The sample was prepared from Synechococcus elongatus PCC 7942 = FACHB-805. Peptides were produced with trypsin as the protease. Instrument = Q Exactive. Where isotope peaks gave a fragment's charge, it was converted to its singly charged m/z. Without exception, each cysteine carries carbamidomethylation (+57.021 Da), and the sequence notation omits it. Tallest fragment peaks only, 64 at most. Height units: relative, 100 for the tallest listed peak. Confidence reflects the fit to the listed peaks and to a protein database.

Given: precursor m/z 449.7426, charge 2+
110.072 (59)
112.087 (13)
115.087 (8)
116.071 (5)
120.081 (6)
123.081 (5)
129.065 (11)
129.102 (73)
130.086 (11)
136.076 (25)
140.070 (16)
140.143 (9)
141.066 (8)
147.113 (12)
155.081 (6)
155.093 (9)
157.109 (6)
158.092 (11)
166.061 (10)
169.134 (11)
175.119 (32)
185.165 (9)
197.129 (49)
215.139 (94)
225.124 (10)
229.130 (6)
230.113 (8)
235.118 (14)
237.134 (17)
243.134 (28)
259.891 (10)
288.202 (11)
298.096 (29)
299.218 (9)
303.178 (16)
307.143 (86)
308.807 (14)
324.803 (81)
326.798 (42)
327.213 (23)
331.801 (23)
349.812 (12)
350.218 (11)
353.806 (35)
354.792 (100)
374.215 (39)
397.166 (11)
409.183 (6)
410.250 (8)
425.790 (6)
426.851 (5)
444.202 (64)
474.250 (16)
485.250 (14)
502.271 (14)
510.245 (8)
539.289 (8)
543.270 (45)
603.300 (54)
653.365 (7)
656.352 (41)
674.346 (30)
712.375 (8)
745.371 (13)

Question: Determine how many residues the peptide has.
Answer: A total of 7 residues.

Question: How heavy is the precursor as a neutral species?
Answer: M = (m/z − 1.00728) × 2 = 897.471 Da.

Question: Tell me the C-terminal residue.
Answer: K, that is, lysine.

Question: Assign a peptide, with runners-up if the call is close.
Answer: ELIVHCK [firm]

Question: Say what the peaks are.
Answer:
* 215.139 = a2+
* 307.143 = y2+
* 129.102 = y1-H2O+
* 444.202 = y3+
* 110.072 = H immonium
* 543.270 = y4+
* 656.352 = y5+
* 243.134 = b2+
* 147.113 = y1+
* 350.218 = internal IVH
* 397.166 = internal VHC
* 130.086 = y1-NH3+
* 225.124 = b2-H2O+
* 510.245 = internal IVHC

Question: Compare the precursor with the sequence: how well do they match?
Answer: Calculated m/z: 449.7444; error: -4.0 ppm.

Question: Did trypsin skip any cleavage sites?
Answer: None.